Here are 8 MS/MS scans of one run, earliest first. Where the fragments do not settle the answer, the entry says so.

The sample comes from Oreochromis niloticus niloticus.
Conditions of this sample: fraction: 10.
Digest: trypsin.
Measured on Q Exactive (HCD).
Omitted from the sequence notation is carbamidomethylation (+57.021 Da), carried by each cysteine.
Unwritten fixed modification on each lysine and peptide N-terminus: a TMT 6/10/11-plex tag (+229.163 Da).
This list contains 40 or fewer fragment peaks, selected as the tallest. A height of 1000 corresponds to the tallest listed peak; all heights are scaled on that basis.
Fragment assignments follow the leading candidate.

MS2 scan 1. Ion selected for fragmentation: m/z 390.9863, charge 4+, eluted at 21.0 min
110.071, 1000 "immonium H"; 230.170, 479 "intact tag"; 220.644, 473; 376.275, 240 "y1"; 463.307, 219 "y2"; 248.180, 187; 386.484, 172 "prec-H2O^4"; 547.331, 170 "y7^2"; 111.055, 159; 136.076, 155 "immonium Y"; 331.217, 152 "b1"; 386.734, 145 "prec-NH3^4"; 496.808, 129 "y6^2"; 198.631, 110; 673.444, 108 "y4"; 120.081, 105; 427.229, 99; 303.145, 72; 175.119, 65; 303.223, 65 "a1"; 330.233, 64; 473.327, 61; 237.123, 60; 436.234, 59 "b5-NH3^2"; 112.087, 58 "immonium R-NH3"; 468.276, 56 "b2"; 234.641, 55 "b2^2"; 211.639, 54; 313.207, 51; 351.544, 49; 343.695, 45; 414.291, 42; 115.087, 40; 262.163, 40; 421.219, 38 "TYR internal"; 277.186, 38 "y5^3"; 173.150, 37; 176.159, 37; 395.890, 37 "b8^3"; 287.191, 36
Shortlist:
1. THTYRPLSK - 0.95
Molecular formula: C65[13C]8H119N17[15N]2O18; Calculated mass: 1559.9190 Da; From protein: Sorbin and SH3 domain containing 2 (SORBS2, A0A669EC57)

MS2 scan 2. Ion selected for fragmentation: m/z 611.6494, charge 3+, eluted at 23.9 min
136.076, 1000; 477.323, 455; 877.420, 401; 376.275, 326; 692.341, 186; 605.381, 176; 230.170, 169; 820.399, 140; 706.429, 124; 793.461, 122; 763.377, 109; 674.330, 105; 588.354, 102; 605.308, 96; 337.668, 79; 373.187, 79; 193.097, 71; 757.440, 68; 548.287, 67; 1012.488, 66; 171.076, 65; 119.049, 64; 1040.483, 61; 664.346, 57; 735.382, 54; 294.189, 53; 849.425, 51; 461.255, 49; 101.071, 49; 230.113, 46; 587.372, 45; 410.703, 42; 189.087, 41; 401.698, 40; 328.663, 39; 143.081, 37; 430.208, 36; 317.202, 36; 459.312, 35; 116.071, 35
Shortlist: not identified

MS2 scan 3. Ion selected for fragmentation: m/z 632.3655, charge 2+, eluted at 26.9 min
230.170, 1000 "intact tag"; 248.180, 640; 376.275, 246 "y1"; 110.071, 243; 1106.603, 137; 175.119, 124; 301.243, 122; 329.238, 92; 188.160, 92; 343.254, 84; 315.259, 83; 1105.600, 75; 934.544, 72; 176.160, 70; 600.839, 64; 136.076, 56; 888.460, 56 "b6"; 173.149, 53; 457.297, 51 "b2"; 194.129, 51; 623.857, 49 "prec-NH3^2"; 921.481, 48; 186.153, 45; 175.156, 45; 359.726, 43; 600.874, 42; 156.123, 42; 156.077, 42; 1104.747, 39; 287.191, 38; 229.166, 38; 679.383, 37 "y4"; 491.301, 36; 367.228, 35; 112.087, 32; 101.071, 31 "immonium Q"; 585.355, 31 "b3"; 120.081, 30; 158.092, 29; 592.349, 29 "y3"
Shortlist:
1. QVQSSEK - 0.30
2. GLESSANK - 0.15
3. other - 0.55

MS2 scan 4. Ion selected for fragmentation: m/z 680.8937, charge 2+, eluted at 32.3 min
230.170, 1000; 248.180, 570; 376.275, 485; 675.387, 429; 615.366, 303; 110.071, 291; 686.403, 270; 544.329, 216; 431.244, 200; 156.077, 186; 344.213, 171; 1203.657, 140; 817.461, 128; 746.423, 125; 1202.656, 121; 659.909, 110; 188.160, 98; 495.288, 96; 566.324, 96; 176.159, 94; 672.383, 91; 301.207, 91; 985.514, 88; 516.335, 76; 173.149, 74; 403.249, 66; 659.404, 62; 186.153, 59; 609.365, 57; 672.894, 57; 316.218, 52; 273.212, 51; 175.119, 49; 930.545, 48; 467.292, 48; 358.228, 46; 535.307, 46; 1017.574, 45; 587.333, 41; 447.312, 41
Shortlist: no confident match

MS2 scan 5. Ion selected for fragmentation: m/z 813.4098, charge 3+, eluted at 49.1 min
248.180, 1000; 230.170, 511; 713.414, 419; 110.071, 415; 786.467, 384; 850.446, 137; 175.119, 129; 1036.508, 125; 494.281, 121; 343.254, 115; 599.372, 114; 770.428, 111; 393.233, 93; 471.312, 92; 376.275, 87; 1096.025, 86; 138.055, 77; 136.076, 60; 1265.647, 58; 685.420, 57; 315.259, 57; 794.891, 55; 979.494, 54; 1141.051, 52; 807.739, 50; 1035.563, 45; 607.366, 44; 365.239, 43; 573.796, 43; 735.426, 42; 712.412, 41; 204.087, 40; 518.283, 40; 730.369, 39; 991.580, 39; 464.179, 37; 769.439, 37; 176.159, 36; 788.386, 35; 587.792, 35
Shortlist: unidentified

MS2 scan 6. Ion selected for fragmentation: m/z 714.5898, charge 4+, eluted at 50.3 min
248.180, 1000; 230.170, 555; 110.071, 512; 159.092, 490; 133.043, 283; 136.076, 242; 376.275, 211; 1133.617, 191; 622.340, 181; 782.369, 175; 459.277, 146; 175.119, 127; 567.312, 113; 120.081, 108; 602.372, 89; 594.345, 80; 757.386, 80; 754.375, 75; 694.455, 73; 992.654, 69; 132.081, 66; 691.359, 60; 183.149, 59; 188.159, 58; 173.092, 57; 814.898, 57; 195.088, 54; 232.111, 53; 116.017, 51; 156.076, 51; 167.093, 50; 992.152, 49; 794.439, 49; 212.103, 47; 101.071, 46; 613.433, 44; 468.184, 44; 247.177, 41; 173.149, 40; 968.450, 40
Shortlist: no reliable match

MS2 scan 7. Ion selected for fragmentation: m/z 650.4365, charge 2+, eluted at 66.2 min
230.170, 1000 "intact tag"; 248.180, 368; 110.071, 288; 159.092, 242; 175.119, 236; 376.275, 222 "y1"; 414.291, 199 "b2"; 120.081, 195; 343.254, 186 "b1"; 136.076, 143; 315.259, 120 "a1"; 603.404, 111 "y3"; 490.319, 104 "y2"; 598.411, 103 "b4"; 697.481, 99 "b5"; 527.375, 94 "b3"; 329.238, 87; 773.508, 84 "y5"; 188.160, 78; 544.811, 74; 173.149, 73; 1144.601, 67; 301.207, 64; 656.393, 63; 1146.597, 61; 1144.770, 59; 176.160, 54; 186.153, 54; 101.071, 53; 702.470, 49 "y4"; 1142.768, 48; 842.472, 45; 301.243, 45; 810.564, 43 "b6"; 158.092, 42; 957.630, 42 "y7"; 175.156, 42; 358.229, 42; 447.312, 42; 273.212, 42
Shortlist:
1. LAIAVLNK - 0.90
Molecular formula: C55[13C]8H112N12[15N]2O14; Calculated mass: 1298.8692 Da; From protein: Alpha-galactosidase (GLA, I3J2M7)

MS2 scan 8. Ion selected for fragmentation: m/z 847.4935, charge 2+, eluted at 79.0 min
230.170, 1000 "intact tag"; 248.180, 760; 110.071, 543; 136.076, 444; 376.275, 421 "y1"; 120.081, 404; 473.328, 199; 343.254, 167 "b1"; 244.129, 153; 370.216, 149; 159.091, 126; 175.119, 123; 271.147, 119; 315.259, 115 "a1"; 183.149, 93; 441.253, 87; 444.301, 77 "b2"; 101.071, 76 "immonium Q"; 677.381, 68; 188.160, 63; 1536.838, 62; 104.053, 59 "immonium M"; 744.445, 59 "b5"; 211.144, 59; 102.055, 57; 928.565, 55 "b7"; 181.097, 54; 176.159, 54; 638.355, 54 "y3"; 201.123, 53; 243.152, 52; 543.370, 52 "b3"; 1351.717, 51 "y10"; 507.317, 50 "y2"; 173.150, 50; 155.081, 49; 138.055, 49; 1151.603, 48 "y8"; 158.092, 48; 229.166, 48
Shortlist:
1. ITVSNLAQMMK - 0.95
Molecular formula: C68[13C]8H134N16[15N]2O20S2; Calculated mass: 1692.9672 Da; From protein: Syntaxin binding protein 3 (STXBP3, I3JNS7)